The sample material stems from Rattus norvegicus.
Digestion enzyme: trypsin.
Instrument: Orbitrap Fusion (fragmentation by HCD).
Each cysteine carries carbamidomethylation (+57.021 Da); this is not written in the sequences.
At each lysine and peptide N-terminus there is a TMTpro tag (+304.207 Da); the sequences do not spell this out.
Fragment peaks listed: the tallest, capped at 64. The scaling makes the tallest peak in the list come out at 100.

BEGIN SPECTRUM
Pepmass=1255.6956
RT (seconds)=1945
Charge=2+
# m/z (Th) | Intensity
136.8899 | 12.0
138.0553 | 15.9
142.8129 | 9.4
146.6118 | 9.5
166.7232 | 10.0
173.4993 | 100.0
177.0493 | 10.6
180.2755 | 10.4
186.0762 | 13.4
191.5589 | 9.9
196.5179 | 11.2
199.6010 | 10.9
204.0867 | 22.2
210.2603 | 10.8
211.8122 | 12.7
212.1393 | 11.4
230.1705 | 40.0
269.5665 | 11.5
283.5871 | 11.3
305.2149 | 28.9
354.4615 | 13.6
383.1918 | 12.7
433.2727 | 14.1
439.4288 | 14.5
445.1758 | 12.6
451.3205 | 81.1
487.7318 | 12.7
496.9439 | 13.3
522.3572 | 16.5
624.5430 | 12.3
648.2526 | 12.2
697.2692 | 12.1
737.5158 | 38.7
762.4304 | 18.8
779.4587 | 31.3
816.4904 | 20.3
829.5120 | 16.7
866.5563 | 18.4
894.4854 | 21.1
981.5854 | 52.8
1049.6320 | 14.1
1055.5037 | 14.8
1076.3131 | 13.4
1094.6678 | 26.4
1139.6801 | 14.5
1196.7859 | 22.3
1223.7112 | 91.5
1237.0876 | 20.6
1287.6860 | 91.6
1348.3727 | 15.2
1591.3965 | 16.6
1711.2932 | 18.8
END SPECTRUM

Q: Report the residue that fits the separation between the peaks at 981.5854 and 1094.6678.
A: Difference 113.0824, in line with leucine or isoleucine (L/I) (residue mass 113.0841).

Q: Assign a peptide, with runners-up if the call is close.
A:
#1 KEDLEPPAQDQEAK (99%)

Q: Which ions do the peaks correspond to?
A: {"451.32": "y1", "522.36": "y2", "779.46": "y4", "894.49": "y5", "1287.69": "y9", "737.52": "b1", "866.56": "b2", "981.59": "b3", "1094.67": "b4", "1223.71": "b5", "762.43": "y4-NH3", "305.21": "cleaved tag"}

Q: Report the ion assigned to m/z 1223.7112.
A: The annotation at m/z 1223.7112 is b5, which stands for the first 5 residues (KEDLE), charge 1+.